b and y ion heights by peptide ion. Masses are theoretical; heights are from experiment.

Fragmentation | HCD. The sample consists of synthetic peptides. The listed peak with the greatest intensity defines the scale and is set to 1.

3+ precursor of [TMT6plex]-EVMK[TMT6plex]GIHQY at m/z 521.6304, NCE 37
```
mz 182.08 intens 0.07 (y1)
mz 310.14 intens 0.03 (y2)
mz 359.21 intens 0.07 (b1)
mz 447.20 intens 0.04 (y3)
mz 458.28 intens 0.08 (b2)
mz 473.79 intens 0.13 (b4²⁺)
mz 502.30 intens 0.91 (b5²⁺)
mz 558.85 intens 1.00 (b6²⁺)
mz 589.32 intens 0.04 (b3)
mz 627.38 intens 0.24 (b7²⁺)
mz 1003.60 intens 0.03 (b5)
mz 1116.69 intens 0.02 (b6)
```

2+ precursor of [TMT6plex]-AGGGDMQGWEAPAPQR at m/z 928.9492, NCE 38
```
mz 175.12 intens 0.46 (y1)
mz 301.21 intens 0.40 (b1)
mz 358.23 intens 0.20 (b2)
mz 400.23 intens 0.40 (y3)
mz 415.25 intens 0.12 (b3)
mz 471.27 intens 0.04 (y4)
mz 472.27 intens 0.09 (b4)
mz 568.32 intens 0.51 (y5)
mz 587.30 intens 1.00 (b5)
mz 639.36 intens 0.94 (y6)
mz 718.34 intens 0.21 (b6)
mz 768.40 intens 0.10 (y7)
mz 846.40 intens 0.37 (b7)
mz 903.42 intens 0.36 (b8)
mz 954.48 intens 0.11 (y8)
mz 1011.50 intens 0.20 (y9)
mz 1089.50 intens 0.17 (b9)
mz 1139.56 intens 0.07 (y10)
mz 1218.54 intens 0.36 (b10)
mz 1270.60 intens 0.42 (y11)
mz 1289.58 intens 0.17 (b11)
mz 1457.67 intens 0.06 (b13)
mz 1499.67 intens 0.05 (y14)
mz 1556.69 intens 0.12 (y15)
```

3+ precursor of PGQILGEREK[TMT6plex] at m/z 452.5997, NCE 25
```
mz 155.08 intens 0.09 (b2)
mz 283.14 intens 0.15 (b3)
mz 331.21 intens 0.03 (y3²⁺)
mz 376.28 intens 0.02 (y1)
mz 395.73 intens 0.01 (y4²⁺)
mz 396.22 intens 0.05 (b4)
mz 424.25 intens 0.19 (y5²⁺)
mz 480.79 intens 0.33 (y6²⁺)
mz 505.32 intens 0.01 (y2)
mz 509.31 intens 0.01 (b5)
mz 537.33 intens 0.32 (y7²⁺)
mz 601.36 intens 0.34 (y8²⁺)
mz 629.87 intens 1.00 (y9²⁺)
```

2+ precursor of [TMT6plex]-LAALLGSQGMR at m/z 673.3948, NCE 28
```
mz 175.12 intens 0.40 (y1)
mz 343.25 intens 1.00 (b1)
mz 414.29 intens 0.43 (b2)
mz 485.33 intens 0.55 (b3)
mz 598.41 intens 0.56 (b4)
mz 635.29 intens 0.46 (y6)
mz 711.50 intens 0.72 (b5)
mz 748.38 intens 0.42 (y7)
mz 768.52 intens 0.16 (b6)
mz 861.46 intens 0.34 (y8)
mz 932.50 intens 0.53 (y9)
mz 1003.54 intens 0.94 (y10)
mz 1040.63 intens 0.23 (b9)
mz 1171.67 intens 0.35 (b10)
```

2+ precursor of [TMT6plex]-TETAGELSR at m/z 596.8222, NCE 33
```
mz 175.12 intens 0.77 (y1)
mz 262.15 intens 0.03 (y2)
mz 331.22 intens 0.26 (b1)
mz 375.24 intens 0.55 (y3)
mz 460.26 intens 0.32 (b2)
mz 561.31 intens 0.19 (b3)
mz 632.35 intens 0.26 (b4)
mz 689.37 intens 0.16 (b5)
mz 733.38 intens 0.29 (y7)
mz 818.41 intens 1.00 (b6)
mz 862.43 intens 0.23 (y8)
mz 931.49 intens 0.32 (b7)
mz 1018.53 intens 0.23 (b8)
```

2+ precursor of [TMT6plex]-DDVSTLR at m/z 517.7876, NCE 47
```
mz 175.12 intens 1.00 (y1)
mz 288.20 intens 0.11 (y2)
mz 345.20 intens 0.22 (b1)
mz 389.25 intens 0.06 (y3)
mz 460.22 intens 0.96 (b2)
mz 476.28 intens 0.09 (y4)
mz 559.29 intens 0.29 (b3)
mz 575.35 intens 0.39 (y5)
mz 646.32 intens 0.29 (b4)
mz 690.38 intens 0.18 (y6)
mz 747.37 intens 0.11 (b5)
```

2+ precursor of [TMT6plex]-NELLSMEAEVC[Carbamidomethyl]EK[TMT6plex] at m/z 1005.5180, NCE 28
```
mz 344.21 intens 0.28 (b1)
mz 376.28 intens 0.72 (y1)
mz 473.26 intens 0.74 (b2)
mz 505.32 intens 0.24 (y2)
mz 586.34 intens 0.68 (b3)
mz 665.35 intens 0.64 (y3)
mz 699.42 intens 1.00 (b4)
mz 764.42 intens 0.49 (y4)
mz 786.46 intens 0.41 (b5)
mz 893.46 intens 0.22 (y5)
mz 917.50 intens 0.23 (b6)
mz 964.50 intens 0.58 (y6)
mz 1046.54 intens 0.43 (b7)
mz 1093.54 intens 0.28 (y7)
mz 1117.58 intens 0.18 (b8)
mz 1224.58 intens 0.21 (y8)
mz 1246.62 intens 0.21 (b9)
mz 1311.61 intens 0.47 (y9)
mz 1345.69 intens 0.16 (b10)
mz 1424.70 intens 0.23 (y10)
mz 1537.78 intens 0.14 (y11)
mz 1634.76 intens 0.07 (b12)
```

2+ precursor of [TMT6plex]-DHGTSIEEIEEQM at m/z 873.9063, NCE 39
```
mz 150.06 intens 0.30 (y1)
mz 278.12 intens 0.12 (y2)
mz 345.20 intens 1.00 (b1)
mz 407.16 intens 0.02 (y3)
mz 420.72 intens 0.11 (b6²⁺)
mz 482.26 intens 0.49 (b2)
mz 485.25 intens 0.88 (b7²⁺)
mz 539.28 intens 0.35 (b3)
mz 549.77 intens 0.68 (b8²⁺)
mz 606.31 intens 0.05 (b9²⁺)
mz 640.33 intens 0.37 (b4)
mz 727.36 intens 0.56 (b5)
mz 840.44 intens 0.27 (b6)
mz 969.48 intens 0.45 (b7)
mz 1098.53 intens 0.45 (b8)
mz 1211.61 intens 0.05 (b9)
mz 1340.65 intens 0.06 (b10)
```

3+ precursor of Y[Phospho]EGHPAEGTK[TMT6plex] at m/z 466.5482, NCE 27
```
mz 239.17 intens 0.18 (y2²⁺)
mz 373.08 intens 0.33 (b2)
mz 376.28 intens 1.00 (y1)
mz 416.24 intens 0.37 (y6²⁺)
mz 477.32 intens 0.27 (y2)
mz 513.28 intens 0.62 (y8²⁺)
mz 534.34 intens 0.54 (y3)
mz 567.16 intens 0.17 (b4)
mz 577.80 intens 0.13 (y9²⁺)
mz 663.39 intens 0.11 (y4)
mz 735.25 intens 0.13 (b6)
mz 831.48 intens 0.27 (y6)
mz 864.29 intens 0.21 (b7)
```